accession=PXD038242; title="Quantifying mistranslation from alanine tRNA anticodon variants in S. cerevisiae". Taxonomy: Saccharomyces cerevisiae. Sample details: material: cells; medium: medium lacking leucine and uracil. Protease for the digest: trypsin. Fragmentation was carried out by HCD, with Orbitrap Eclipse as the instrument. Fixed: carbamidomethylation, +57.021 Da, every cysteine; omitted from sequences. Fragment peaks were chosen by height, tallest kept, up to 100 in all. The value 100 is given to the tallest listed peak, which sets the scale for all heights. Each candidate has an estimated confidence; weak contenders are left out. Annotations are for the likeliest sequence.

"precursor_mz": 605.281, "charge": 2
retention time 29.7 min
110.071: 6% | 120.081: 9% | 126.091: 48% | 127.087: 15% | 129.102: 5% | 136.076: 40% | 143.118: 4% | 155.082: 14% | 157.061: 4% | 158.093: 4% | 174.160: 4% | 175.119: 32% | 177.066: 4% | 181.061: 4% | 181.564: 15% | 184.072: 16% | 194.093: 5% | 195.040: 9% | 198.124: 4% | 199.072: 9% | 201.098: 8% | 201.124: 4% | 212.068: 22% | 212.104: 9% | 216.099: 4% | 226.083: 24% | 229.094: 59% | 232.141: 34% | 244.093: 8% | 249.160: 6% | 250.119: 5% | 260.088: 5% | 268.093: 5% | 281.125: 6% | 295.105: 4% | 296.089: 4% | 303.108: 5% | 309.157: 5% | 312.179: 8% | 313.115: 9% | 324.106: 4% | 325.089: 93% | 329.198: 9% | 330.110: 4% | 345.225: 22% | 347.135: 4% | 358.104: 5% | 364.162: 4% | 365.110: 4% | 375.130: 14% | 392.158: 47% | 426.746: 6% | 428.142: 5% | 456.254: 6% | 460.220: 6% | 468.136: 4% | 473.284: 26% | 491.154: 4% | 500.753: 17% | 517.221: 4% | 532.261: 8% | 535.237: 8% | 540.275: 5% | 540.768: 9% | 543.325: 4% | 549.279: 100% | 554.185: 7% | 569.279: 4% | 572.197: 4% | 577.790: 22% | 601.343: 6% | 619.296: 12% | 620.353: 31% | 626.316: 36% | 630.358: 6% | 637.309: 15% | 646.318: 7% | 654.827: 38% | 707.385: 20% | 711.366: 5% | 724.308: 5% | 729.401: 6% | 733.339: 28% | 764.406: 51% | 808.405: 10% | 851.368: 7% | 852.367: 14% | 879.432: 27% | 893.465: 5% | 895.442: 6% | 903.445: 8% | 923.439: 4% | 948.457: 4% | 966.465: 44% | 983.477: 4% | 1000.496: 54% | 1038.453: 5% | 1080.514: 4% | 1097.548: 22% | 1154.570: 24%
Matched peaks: 120.081 is imm. F, 158.093 is y1-NH3, 175.119 is y1, 216.099 is a2, 226.083 is b2-H2O, 232.141 is y2, 244.093 is b2, 260.088 is int(SDG), 313.115 is b3-H2O, 345.225 is y3, 428.142 is b4-H2O, 456.254 is y4-NH3, 473.284 is y4, 572.197 is b6-H2O, 620.353 is y5, 707.385 is y6, 764.406 is y7, 879.432 is y8, 948.457 is y9-H2O, 966.465 is y9, 1080.514 is y10
Peptide candidates: {"ENSDGSFQIGR": "99%"}
Modifications: none
Matched intensity: 26%
Cleavages seen: 10 of 10
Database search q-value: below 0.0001
Species: Saccharomyces cerevisiae
Observed mass: 1208.547 Da
Order taken from the database: none